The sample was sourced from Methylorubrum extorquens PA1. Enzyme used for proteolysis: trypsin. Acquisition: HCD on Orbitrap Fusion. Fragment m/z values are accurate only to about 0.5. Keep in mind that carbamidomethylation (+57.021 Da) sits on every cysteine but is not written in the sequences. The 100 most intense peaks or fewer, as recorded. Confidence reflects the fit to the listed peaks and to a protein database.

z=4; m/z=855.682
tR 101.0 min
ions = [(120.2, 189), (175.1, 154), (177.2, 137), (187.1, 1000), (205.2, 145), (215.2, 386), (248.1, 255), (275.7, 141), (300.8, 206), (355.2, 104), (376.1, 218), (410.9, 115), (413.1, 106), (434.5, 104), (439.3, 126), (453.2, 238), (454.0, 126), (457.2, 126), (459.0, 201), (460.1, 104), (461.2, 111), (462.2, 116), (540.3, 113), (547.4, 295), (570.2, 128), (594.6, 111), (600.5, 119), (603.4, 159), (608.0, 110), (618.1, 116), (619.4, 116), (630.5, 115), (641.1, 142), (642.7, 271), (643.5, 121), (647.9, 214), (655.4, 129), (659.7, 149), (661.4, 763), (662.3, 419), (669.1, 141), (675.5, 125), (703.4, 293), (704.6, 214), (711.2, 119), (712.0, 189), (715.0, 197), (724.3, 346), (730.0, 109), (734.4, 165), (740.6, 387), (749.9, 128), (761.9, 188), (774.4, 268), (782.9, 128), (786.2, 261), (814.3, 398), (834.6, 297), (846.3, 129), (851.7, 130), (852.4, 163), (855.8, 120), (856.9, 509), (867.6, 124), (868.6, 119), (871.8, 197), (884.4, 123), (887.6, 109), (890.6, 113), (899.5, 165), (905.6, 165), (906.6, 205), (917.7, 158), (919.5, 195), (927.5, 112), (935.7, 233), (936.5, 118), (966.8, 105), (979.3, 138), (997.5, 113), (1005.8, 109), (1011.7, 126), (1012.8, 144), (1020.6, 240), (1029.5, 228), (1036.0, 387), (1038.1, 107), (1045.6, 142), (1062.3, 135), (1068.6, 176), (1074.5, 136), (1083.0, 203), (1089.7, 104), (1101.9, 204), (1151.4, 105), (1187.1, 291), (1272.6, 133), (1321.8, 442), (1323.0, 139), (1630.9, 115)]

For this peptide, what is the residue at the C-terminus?
K = lysine.

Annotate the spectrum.
248.1	y(2)
547.4	y(5)
997.5	y(9)
1068.6	y(10)
1321.8	y(13)
661.4	y(13) 2+
712.0	y(14) 2+
740.6	y(15) 2+
814.3	y(16) 2+
871.8	y(17) 2+
979.3	y(19) 2+
1029.5	y(20) 2+
1101.9	y(22) 2+
1151.4	y(23) 2+
215.2	b(2)
917.7	b(8)
457.2	b(4)-H2O
899.5	b(8)-H2O
187.1	a(2)
1020.6	a(9) or y(20)-H2O 2+
120.2	imm. F
1323.0	y(13) iso1

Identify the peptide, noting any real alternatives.
TIPYDTLIMAVGSTTNDFGTPGVAEHAIALDTK
Confidence: confident, 99%